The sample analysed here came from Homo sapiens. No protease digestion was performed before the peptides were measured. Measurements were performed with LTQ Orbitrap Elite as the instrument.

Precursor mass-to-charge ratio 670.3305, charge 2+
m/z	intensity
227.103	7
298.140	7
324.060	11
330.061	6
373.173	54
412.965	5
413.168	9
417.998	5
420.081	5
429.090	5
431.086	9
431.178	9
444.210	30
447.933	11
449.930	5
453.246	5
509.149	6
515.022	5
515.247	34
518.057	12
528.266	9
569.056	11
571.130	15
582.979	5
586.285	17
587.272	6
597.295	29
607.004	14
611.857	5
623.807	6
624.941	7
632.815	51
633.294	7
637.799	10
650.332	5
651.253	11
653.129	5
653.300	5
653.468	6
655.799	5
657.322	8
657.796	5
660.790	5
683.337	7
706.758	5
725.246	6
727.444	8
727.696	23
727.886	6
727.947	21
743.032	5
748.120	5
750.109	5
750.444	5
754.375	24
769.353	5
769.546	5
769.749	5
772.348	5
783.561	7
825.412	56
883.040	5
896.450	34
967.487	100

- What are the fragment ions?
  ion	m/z
EP internal	227.103
EPA internal	298.140
y_4	373.173
y_5	444.210
PAAAAA internal	453.246
b_5	515.247
y_7	586.285
b_13++	597.295
b_14-H2O++	623.807
b_14++	632.815
y_8	657.322
b_7	683.337
b_8	754.375
b_9	825.412
b_10	896.450
b_11	967.487

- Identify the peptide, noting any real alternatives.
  {"AEKGEPAAAAAPEAG": "99%"}

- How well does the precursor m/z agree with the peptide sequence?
  theoretical_mz=670.3281; error=+3.6 ppm.

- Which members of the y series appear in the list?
  y4, y5, y7 and y8.

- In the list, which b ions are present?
  b5, b7, b8, b9, b10, b11, b13 and b14.